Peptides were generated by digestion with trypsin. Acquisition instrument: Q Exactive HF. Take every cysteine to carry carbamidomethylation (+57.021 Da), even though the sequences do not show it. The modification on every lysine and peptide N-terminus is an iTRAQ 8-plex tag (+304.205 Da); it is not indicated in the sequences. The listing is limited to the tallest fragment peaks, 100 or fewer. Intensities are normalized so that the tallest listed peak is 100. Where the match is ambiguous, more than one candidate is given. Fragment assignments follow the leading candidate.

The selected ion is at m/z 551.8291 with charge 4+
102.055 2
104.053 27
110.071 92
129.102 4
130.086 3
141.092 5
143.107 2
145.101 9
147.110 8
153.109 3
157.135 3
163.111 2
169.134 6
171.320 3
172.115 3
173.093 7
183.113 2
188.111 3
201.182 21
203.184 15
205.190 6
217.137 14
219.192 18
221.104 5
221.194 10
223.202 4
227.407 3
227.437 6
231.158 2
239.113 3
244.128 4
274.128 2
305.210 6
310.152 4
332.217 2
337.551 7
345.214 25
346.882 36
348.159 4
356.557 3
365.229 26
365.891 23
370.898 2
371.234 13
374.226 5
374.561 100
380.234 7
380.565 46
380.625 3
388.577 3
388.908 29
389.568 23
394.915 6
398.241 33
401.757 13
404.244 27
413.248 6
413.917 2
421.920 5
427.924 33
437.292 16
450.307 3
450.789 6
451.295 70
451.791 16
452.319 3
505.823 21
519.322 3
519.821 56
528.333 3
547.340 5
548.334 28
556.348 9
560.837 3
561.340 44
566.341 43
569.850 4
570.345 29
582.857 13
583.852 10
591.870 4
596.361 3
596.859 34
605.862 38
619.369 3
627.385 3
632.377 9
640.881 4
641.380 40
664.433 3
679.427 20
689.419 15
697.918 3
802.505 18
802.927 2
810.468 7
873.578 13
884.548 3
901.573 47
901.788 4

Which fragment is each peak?
m/z 566.341: y2
m/z 679.427: y3
m/z 810.468: y4
m/z 231.158: b1 2+
m/z 689.419: b3
m/z 345.214: b3 2+
m/z 802.505: b4
m/z 401.757: b4 2+
m/z 901.573: b5
m/z 451.295: b5 2+
m/z 519.821: b6 2+
m/z 346.882: b6 3+
m/z 570.345: b7 2+
m/z 380.565: b7 3+
m/z 605.862: b8 2+
m/z 404.244: b8 3+
m/z 641.380: b9 2+
m/z 427.924: b9 3+
m/z 697.918: b10 2+
m/z 548.334: y2-H2O
m/z 884.548: b5-NH3
m/z 561.340: b7-H2O 2+
m/z 596.859: b8-H2O 2+
m/z 632.377: b9-H2O 2+
m/z 873.578: a5
m/z 173.093: internal-TA
m/z 221.104: internal-HT-H2O
m/z 239.113: internal-HT
m/z 244.128: internal-TAA
m/z 310.152: internal-HTA
m/z 104.053: imm. M
m/z 110.071: imm. H
m/z 305.210: tag ion

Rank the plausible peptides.
RLDLVHTAALMLDK (prob. 0.99)

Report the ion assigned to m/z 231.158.
Ion b1 2+ is the peak at m/z 231.158: the first residue (R), charge 2+.

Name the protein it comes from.
U5 small nuclear ribonucleoprotein 200 kDa helicase (SNRNP200, A0A452FFG2), residues 953 to 966 (not unique: other genes encoding it, 1).

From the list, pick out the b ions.
b1, b3, b4, b5, b6, b7, b8, b9 and b10.

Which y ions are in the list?
y2, y3 and y4.